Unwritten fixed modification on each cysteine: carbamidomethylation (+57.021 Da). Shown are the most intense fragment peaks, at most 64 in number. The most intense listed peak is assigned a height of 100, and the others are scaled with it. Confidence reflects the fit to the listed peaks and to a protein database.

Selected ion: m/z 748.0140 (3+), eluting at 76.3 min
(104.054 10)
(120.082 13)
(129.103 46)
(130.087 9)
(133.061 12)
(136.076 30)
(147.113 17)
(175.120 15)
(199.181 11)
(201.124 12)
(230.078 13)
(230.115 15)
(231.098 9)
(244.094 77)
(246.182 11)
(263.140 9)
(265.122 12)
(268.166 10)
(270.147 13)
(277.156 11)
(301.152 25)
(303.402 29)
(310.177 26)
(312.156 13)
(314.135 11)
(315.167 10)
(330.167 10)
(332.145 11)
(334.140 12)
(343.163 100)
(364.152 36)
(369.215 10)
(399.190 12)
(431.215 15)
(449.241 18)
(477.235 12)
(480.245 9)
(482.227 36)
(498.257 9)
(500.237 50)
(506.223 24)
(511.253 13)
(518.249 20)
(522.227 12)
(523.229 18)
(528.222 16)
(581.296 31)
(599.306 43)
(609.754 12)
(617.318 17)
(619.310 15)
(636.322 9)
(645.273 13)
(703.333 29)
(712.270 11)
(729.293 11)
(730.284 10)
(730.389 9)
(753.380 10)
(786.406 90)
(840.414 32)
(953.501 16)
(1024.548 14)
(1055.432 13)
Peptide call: MSGHGRENGEYALSNYTEVK
Assignment confidence: probable
Mods: none
Calculated monoisotopic mass: 2241.0120 Da
Share of listed intensity explained: 18%
Bond coverage: 7 of 19
Peak annotations: 104.054 [imm(M)], 129.103 [y1-H2O], 130.087 [y1-NH3], 136.076 [imm(Y)], 147.113 [y1], 246.182 [y2], 528.222 [b10^2+], 609.754 [b11^2+], 645.273 [b12^2+], 753.380 [y6], 840.414 [y7], 953.501 [y8], 1055.432 [b10]

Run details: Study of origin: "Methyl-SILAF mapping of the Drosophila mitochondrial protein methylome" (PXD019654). The sample was prepared from Drosophila melanogaster. Protein cleavage by trypsin. Fragmentation technique: HCD.